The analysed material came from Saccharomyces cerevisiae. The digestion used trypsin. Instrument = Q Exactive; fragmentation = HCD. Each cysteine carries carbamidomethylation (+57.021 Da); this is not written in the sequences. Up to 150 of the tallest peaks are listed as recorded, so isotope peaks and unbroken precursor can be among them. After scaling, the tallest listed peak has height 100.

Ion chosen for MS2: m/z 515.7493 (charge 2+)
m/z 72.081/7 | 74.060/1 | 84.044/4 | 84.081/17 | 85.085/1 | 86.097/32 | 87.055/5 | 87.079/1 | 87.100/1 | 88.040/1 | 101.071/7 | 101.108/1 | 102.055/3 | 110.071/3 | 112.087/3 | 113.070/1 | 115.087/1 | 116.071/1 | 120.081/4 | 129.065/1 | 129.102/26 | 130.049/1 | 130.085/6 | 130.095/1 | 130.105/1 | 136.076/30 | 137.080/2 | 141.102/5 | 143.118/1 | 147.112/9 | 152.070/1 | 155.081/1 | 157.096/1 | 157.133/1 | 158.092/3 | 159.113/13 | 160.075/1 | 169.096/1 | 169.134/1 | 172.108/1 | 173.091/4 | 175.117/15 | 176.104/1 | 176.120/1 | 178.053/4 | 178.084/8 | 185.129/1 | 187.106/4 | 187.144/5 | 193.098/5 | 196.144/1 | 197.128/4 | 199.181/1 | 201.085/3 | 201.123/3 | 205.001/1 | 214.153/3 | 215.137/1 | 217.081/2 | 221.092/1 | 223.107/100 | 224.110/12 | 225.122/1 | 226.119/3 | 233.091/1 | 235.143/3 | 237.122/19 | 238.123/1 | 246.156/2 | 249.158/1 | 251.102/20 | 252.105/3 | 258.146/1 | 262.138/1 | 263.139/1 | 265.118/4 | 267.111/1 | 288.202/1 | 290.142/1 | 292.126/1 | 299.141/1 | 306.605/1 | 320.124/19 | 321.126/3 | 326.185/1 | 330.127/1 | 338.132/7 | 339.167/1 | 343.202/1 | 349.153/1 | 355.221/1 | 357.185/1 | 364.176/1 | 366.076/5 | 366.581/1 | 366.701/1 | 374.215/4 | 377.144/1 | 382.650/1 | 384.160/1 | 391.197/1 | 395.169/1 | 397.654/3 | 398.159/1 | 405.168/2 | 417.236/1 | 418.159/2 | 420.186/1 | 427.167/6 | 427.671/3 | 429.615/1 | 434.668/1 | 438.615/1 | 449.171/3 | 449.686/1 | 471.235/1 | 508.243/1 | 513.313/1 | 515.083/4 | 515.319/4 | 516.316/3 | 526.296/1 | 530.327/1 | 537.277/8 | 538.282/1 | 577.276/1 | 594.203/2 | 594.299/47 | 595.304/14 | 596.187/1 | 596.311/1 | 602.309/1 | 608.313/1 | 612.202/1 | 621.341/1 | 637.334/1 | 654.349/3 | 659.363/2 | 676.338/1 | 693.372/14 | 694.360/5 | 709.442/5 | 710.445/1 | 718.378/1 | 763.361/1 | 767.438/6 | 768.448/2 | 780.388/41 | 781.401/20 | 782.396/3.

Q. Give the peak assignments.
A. 72.081 immonium V; 84.044 immonium Q-17; 101.071 immonium Q; 112.087 immonium R-17; 129.102 internal-VG-28; 136.076 immonium Y; 137.080 immonium Y M+1; 157.096 internal-VG; 158.092 y1-17; 159.113 internal-SV-28; 169.096 internal-SV-18; 175.117 y1; 176.120 y1 M+1; 187.106 internal-SV; 193.098 internal-GY-28; 221.092 internal-GY; 223.107 a2; 224.110 a2 M+1; 233.091 b2-18; 246.156 y2; 251.102 b2; 252.105 b2 M+1; 292.126 internal-YQ; 320.124 b3-18; 321.126 b3-18 M+1; 338.132 b3; 349.153 internal-GYQ; 357.185 y3-17; 374.215 y3; 420.186 internal-GYQA; 537.277 y4; 538.282 y4 M+1; 577.276 y5-17; 594.299 y5; 595.304 y5 M+1; 596.311 y5 M+2; 676.338 y6-17; 693.372 y6; 763.361 y7-17; 780.388 y7

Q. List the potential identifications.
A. SYSVGYQAR [high, 99%]